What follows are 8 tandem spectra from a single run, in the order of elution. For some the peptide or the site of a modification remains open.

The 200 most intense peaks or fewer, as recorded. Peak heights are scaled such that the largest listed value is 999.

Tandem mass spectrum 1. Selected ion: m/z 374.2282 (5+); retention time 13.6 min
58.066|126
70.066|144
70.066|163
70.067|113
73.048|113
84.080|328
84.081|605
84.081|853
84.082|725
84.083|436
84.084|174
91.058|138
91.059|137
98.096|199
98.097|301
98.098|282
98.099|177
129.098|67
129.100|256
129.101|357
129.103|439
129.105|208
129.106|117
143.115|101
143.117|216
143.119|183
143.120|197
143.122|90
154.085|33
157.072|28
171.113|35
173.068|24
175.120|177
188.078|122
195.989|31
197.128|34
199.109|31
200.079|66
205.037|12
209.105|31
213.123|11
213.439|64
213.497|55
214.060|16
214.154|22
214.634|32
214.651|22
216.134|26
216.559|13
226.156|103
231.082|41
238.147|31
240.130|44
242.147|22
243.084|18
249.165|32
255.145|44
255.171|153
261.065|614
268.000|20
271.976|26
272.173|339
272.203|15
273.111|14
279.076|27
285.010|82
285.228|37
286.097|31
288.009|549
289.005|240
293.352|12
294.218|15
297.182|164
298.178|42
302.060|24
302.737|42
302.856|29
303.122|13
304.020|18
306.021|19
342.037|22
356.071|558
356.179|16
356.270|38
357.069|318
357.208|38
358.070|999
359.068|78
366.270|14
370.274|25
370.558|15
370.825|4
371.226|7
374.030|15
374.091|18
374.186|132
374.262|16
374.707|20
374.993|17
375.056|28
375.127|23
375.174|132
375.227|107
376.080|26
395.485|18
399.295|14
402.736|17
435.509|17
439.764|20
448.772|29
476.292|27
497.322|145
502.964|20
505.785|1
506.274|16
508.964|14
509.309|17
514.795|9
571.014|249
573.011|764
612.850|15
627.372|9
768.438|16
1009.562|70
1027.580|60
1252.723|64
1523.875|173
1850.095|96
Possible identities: {"KSKPERKEKKMPKPR": "90%"}
Modified residues: none; Monoisotopic mass: 1866.0986 Da; Mass error: +3.2 ppm; Share of listed intensity explained: 13%
Peak identities: 84.08 = Imm-K-NH3; 272.17 = y2; 175.12 = y1; 1523.88 = y12; 497.32 = y4; 70.07 = Imm-P; 255.15 = y2-NH3; 249.17 = y4++; 199.11 = b2-NH3; 216.13 = b2; 371.23 = b9+++; 370.83 = parent-NH3^5

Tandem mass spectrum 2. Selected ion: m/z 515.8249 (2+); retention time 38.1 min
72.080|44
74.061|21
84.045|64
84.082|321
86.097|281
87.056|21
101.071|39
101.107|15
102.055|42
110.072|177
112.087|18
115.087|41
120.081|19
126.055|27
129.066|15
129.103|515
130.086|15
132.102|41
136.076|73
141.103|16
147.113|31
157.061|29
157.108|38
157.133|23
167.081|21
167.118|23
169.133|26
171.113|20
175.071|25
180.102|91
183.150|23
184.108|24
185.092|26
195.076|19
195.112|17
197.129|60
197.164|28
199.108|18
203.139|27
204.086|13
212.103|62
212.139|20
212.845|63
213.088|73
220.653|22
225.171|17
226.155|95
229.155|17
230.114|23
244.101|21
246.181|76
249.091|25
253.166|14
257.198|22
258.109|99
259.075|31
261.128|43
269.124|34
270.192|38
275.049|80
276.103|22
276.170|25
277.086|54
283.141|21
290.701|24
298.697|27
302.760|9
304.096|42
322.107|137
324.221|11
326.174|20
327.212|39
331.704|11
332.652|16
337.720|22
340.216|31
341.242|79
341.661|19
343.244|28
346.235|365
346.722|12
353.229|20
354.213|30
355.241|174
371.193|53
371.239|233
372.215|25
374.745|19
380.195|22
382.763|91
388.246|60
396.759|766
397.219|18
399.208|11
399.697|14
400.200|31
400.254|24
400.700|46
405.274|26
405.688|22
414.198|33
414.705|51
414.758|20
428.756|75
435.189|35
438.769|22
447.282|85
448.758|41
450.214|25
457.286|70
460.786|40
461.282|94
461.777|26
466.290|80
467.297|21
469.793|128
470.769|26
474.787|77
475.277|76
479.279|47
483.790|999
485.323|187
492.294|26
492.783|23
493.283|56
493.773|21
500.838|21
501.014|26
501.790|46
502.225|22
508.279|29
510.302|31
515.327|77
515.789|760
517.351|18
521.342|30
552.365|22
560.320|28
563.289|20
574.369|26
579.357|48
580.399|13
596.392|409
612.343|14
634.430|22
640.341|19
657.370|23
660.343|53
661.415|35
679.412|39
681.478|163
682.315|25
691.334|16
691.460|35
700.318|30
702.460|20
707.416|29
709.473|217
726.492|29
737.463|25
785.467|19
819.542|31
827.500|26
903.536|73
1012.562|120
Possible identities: no confident match

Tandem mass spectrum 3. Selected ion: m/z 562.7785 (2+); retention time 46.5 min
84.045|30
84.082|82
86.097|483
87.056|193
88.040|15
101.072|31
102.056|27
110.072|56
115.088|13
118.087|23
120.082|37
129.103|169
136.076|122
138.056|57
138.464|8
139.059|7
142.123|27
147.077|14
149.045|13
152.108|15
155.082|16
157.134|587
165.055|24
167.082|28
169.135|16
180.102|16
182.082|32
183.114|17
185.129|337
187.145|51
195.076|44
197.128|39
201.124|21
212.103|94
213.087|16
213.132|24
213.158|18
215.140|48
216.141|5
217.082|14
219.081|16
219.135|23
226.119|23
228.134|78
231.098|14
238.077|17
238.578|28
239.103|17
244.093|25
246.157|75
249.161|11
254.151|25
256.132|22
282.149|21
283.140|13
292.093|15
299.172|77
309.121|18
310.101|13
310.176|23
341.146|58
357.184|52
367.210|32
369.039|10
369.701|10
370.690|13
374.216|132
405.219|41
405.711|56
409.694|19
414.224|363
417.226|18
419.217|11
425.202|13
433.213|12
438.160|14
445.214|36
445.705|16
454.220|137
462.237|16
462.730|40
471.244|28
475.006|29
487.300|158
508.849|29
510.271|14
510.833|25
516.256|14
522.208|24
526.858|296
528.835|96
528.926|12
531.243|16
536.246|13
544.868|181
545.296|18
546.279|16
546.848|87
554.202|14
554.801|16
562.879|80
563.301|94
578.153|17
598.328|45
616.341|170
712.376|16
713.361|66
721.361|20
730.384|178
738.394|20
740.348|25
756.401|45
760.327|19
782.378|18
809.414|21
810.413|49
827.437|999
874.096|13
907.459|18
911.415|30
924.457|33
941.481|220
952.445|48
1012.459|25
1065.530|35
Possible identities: unassigned
Seems to contain ions of: ALNPNEIQRA, charge 2, m/z 563.31; its peaks: 185.13 = b2; 246.16 = y2; 299.17 = b3; 374.22 = y3; 487.30 = y4; 510.27 = b5; 616.34 = y5; 730.38 = y6; 827.44 = y7; 941.48 = y8

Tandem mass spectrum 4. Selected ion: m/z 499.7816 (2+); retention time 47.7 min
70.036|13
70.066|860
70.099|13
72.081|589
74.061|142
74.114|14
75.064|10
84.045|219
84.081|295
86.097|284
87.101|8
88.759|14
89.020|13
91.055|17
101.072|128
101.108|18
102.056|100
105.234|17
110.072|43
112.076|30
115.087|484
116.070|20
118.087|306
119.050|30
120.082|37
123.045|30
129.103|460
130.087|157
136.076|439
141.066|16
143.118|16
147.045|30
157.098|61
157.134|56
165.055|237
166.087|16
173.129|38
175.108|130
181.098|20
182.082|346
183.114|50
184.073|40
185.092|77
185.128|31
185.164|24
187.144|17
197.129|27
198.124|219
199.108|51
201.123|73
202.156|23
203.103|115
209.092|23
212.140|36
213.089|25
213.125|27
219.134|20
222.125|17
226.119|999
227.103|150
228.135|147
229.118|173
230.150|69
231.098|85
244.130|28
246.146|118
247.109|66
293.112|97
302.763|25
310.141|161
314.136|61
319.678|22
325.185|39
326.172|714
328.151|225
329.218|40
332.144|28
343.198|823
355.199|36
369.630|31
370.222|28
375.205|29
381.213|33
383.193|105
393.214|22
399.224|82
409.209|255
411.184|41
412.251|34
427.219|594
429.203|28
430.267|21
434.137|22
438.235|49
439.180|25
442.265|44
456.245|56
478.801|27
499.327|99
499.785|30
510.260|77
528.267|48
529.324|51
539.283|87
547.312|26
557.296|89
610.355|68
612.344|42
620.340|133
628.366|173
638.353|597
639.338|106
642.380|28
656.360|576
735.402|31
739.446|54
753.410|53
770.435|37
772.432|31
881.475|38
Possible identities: {"KTPETVPQV": "95%"}
Modified residues: none; Monoisotopic mass: 997.5444 Da; Mass error: +4.2 ppm; Share of listed intensity explained: 52%
Peak identities: 70.07 = Imm-P; 343.20 = y3; 326.17 = y3-NH3; 638.35 = b6-H2O; 427.22 = PETV internal; 72.08 = Imm-V; 656.36 = b6; 118.09 = y1; 84.08 = Imm-K-NH3; 328.15 = TPE internal; 84.05 = Imm-E-H2O; 229.12 = y2-NH3; 628.37 = a6; 310.14 = TPE-H2O internal; 228.14 = y2-H2O; 74.06 = Imm-T; 101.07 = Imm-Q; 246.15 = y2; 639.34 = b6-NH3; 102.06 = Imm-E; 557.30 = b5; 539.28 = b5-H2O; 230.15 = b2; 456.25 = b4; 753.41 = b7; 438.24 = b4-H2O; 442.27 = y4; 325.19 = y3-H2O; 881.48 = b8; 212.14 = b2-H2O; 735.40 = b7-H2O; 213.13 = b2-NH3; 202.16 = a2; 319.68 = b6-H2O++; 101.11 = a1; 75.06 = Imm-T isotope

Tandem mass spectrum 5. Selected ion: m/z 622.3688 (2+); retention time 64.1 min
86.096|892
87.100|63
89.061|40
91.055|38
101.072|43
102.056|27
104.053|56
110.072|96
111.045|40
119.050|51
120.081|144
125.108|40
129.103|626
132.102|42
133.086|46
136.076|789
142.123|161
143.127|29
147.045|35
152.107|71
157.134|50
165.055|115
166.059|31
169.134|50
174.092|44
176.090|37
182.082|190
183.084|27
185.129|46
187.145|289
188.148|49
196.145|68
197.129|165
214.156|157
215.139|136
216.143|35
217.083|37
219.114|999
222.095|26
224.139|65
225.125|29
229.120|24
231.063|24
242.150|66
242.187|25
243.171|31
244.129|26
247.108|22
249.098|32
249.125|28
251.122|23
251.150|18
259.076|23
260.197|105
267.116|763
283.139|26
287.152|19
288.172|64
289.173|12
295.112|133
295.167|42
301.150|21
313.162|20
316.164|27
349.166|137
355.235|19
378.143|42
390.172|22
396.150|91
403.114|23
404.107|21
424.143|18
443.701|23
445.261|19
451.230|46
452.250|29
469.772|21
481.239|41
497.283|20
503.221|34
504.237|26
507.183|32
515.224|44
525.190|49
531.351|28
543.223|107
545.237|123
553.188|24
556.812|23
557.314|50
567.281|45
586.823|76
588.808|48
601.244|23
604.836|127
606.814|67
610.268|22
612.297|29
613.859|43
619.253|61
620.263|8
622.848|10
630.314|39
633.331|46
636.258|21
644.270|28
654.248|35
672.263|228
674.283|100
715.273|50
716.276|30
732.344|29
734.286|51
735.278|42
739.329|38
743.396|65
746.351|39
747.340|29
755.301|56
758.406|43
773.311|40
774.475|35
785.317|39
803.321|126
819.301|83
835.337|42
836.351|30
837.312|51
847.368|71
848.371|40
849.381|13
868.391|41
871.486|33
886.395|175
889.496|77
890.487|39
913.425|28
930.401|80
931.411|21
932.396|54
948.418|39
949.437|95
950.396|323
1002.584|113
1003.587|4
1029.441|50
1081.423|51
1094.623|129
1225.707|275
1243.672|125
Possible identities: none found

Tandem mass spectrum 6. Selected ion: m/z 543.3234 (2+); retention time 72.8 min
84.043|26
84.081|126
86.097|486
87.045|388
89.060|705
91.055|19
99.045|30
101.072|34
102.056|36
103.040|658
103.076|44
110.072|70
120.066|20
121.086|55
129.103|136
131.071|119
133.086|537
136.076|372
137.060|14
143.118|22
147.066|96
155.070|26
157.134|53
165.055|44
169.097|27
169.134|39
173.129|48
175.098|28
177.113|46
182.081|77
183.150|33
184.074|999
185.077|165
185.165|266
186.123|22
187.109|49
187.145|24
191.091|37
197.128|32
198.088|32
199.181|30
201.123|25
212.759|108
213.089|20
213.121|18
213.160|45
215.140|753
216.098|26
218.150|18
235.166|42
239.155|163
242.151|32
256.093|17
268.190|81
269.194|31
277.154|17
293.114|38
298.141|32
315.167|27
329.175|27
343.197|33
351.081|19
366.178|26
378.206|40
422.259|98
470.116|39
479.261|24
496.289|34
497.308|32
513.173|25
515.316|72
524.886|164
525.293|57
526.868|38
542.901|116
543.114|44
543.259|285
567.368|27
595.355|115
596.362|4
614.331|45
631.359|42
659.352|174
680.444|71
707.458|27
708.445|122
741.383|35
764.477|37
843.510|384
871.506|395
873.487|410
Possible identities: {"VLPRELYPV": "40%", "another sequence or form": "60%"}
Peak identities: 215.14 = y2; 86.10 = Imm-L/I; 873.49 = y7; 871.51 = b7; 843.51 = a7; 136.08 = Imm-Y; 185.17 = a2; 659.35 = PRELY internal; 708.45 = b6; 595.36 = b5; 680.44 = a6; 213.16 = b2; 378.21 = y3; 102.06 = Imm-E; 496.29 = LPRE internal; 197.13 = y2-H2O; 596.36 = b5 isotope

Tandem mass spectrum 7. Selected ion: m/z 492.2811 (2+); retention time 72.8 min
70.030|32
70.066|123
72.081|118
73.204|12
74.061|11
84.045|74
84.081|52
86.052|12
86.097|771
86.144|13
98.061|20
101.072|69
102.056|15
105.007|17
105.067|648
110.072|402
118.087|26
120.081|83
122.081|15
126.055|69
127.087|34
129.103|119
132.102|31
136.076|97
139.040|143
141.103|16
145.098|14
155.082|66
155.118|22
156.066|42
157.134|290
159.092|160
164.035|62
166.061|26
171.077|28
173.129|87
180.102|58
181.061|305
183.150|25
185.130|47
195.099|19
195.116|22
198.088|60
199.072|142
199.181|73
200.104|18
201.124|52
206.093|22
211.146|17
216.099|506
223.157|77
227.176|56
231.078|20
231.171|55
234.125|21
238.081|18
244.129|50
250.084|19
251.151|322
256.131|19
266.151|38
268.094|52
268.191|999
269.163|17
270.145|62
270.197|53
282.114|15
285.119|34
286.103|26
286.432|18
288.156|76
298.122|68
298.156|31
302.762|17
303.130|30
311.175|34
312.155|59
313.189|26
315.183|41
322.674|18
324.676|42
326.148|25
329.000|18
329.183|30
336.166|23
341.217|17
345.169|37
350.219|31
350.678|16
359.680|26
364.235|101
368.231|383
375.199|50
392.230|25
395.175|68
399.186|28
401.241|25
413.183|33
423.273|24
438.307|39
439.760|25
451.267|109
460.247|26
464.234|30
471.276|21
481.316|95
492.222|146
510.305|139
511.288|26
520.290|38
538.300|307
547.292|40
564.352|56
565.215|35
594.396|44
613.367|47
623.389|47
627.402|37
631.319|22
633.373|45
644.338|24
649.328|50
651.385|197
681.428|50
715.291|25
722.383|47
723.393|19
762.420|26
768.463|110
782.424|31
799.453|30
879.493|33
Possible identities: {"SQSSLIHLV": "99%"}
Modified residues: none; Monoisotopic mass: 982.5447 Da; Mass error: +2.9 ppm; Share of listed intensity explained: 33%
Peak identities: 86.10 = Imm-L/I; 216.10 = b2; 110.07 = Imm-H; 368.23 = y3; 199.07 = b2-NH3; 72.08 = Imm-V; 768.46 = y7; 451.27 = SLIH internal; 364.24 = LIH internal; 481.32 = y4; 288.16 = SSL internal; 84.05 = Imm-Q-NH3; 101.07 = Imm-Q; 270.15 = SSL-H2O internal; 198.09 = b2-H2O; 231.17 = y2; 681.43 = y6; 594.40 = y5; 285.12 = b3-H2O; 879.49 = y8-NH3; 350.22 = y3-H2O; 303.13 = b3; 286.10 = b3-NH3; 118.09 = y1; 439.76 = y8-H2O++; 401.24 = SSLI internal; 341.22 = y6++

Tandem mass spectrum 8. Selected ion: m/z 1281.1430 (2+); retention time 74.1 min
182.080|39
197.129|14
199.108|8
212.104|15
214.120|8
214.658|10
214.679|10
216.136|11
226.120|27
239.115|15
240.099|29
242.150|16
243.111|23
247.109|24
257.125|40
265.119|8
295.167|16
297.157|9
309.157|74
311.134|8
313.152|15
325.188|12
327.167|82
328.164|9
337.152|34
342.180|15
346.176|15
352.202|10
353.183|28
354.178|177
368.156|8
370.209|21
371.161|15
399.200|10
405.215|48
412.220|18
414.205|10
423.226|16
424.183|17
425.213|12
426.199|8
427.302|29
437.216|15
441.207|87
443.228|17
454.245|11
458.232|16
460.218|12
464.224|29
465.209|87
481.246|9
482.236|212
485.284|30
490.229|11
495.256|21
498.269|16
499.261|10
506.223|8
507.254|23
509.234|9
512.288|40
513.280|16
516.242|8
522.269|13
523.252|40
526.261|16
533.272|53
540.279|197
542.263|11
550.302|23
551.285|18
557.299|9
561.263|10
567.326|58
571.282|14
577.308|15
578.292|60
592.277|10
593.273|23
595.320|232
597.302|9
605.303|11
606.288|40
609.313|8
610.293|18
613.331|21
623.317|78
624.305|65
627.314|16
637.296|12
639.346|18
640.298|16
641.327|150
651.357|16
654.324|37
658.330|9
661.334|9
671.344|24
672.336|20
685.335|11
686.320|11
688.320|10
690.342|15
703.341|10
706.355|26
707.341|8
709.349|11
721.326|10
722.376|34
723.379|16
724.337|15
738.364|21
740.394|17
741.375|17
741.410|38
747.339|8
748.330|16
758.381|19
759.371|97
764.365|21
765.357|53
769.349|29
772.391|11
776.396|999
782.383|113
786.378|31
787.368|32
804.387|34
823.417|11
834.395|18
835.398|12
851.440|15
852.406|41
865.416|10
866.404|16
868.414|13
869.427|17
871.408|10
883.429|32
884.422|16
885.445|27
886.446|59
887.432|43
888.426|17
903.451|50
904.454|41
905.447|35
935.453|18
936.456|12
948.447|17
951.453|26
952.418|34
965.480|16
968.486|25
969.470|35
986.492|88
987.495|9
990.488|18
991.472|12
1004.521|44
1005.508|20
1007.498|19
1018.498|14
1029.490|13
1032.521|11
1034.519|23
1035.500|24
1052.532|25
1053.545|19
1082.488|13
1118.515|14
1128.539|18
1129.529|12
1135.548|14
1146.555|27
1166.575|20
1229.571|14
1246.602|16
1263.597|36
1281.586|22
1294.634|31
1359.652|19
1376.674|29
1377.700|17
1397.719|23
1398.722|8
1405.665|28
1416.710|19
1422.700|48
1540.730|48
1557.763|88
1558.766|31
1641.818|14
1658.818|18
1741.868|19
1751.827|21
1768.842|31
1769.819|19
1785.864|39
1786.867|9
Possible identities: {"YTVPTQNVTPNTVNQQPGAQQLY": "90%"}
Modified residues: none; Monoisotopic mass: 2560.2558 Da; Mass error: +6.1 ppm; Share of listed intensity explained: 55%
Peak identities: 776.40 = y7; 595.32 = PGAQQL internal; 482.24 = PGAQQ internal; 540.28 = PTQNV internal; 354.18 = QQP internal; 641.33 = PTQNVT internal; 759.37 = y7-NH3; 986.49 = b9-H2O; 1557.76 = y14; 441.21 = PTQN internal; 327.17 = PTQ internal; 309.16 = PTQ-H2O internal; 886.45 = b8-NH3; 533.27 = y4-H2O; 903.45 = b8; 1540.73 = y14-NH3; 405.22 = y3-H2O; 1004.52 = b9; 887.43 = y8-NH3; 904.45 = b8 isotope; 257.13 = GAQ internal; 182.08 = y1; 1785.86 = b16; 654.32 = PNTVNQ internal; 804.39 = b7; 787.37 = b7-NH3; 786.38 = b7-H2O; 1768.84 = b16-NH3; 1558.77 = y14 isotope; 226.12 = PGA internal; 885.45 = b8-H2O; 1146.56 = y10; 247.11 = b2-H2O; 1397.72 = b13-H2O; 370.21 = QQL internal; 672.34 = b6-H2O; 1658.82 = y15; 412.22 = NVTP internal; 551.29 = y4; 443.23 = b4-H2O; 526.26 = PNTVN internal; 295.17 = y2; 423.23 = y3; 313.15 = TPN internal; 690.34 = b6; 346.18 = b3-H2O; 342.18 = QNV internal; 1641.82 = y15-NH3; 605.30 = y5-NH3; 1032.52 = y9; 987.50 = b9-H2O isotope; 328.16 = AQQ internal; 1786.87 = b16 isotope; 1398.72 = b13-H2O isotope; 265.12 = b2

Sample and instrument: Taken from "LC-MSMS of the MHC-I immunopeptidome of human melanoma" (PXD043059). Sample: Homo sapiens. Sample details: extract: MHC class I immunoprecipitated peptides. Peptides analyzed as is, no protease digest. Data acquired on orbitrap.